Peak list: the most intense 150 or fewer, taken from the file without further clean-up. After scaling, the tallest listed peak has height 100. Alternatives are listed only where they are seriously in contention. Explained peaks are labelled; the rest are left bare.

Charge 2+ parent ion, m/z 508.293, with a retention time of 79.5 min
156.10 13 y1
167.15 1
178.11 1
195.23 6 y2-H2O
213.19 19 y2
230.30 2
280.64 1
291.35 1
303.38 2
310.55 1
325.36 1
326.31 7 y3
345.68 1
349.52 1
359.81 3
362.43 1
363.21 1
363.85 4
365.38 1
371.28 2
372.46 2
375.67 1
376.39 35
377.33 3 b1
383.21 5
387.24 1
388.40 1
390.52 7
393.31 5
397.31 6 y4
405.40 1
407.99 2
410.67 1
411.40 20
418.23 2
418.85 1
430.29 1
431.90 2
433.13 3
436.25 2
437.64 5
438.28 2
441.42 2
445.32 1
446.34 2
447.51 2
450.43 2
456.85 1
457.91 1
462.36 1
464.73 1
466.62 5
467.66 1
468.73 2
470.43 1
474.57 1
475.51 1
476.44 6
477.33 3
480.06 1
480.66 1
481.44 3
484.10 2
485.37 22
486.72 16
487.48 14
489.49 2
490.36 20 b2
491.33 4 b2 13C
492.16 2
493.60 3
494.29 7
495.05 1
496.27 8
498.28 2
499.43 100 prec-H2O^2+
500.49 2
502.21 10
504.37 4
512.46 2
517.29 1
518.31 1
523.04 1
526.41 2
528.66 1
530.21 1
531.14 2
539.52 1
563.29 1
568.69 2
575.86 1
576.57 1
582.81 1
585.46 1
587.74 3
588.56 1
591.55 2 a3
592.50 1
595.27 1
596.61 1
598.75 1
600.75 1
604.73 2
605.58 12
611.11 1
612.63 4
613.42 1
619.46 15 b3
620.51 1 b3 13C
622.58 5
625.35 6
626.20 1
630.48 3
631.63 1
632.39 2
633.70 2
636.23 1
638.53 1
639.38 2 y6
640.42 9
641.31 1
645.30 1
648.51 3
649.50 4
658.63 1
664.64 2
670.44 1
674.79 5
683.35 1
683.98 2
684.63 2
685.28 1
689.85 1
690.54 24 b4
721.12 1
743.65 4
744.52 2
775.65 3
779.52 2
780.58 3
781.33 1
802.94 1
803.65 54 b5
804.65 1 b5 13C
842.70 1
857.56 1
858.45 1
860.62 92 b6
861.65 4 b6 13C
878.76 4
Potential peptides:
- (+229.16)-FIEALGH [0.98]
Molecular formula: C45[13C]4H75N10[15N]O12 | Monoisotopic mass: 1014.5701 Da | Explained intensity: 49% | Bond coverage: 6 of 6 | Observed mass: 1014.571 Da

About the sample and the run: Species of origin: Mus musculus. Recorded for this sample: strain: Diversity Outbred; material: heart; mixed in run: 10 mice of ages 6, 12 and 18 months, both sexes. Proteolysis: trypsin. The instrument was Orbitrap Fusion, and the fragmentation method was CID. Fragment m/z values are accurate only to about 0.5.